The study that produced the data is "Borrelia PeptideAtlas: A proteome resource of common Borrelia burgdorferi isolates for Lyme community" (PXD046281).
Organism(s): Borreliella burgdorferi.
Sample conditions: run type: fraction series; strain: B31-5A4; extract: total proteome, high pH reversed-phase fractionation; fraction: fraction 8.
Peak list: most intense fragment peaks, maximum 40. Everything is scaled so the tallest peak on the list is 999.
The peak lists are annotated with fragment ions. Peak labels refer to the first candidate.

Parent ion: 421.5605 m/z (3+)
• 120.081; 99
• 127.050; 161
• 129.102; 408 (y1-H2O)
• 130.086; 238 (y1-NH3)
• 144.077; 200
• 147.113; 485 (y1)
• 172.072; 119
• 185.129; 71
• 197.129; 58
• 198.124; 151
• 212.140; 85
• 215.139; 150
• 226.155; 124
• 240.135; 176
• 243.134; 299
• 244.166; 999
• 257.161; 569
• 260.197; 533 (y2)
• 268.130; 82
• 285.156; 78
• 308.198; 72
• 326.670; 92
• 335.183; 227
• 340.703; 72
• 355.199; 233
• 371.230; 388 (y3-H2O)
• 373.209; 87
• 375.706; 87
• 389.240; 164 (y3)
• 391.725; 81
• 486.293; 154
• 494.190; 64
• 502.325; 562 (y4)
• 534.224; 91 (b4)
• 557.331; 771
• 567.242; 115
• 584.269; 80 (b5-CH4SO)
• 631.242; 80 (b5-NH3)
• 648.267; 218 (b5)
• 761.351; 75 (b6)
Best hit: M[Oxidation]EKENILEIK
Chance of being right: 99%
Elemental formula: C54H95N13O19S | Matched intensity: 38% | Order taken from the database: M1-E4